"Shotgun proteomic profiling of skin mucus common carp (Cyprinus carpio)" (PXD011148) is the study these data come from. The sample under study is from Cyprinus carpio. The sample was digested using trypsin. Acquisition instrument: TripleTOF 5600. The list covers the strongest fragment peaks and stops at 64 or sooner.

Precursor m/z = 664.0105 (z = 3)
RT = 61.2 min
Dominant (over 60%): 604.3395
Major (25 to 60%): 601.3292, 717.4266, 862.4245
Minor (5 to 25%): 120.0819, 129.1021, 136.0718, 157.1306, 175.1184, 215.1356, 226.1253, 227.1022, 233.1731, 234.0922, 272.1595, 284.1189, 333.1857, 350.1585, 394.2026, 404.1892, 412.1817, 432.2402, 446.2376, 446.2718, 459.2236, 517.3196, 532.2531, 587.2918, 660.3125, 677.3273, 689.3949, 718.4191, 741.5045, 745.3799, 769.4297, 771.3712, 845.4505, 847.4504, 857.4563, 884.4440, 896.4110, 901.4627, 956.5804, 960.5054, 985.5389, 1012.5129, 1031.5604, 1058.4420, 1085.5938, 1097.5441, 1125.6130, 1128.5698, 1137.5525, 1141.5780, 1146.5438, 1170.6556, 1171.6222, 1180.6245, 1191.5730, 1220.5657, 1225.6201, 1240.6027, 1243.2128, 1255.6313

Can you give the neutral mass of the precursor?
The neutral mass is 1989.010 Da, from (m/z − 1.00728) × 3.

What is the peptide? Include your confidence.
C[+57.0215]TPKVEFPADQLSALTGR
Certainty: very strong, 99%

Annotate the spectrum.
120.0819 → imm F
175.1184 → y1
234.0922 → a2
272.1595 → internal-LSA
333.1857 → y3
412.1817 → internal-PADQ
446.2718 → y4
517.3196 → y5
604.3395 → y6
717.4266 → y7
862.4245 → b7
960.5054 → y9
1031.5604 → y10

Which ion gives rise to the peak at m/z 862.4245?
The ion at m/z 862.4245 is b7, corresponding to the first 7 residues (CTPKVEF), charge 1+.

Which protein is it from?
Malate dehydrogenase (A0A8C2JAU0), residues 211 to 228 (shared; other genes: 13).

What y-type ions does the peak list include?
y1, y3, y4, y5, y6, y7, y9 and y10.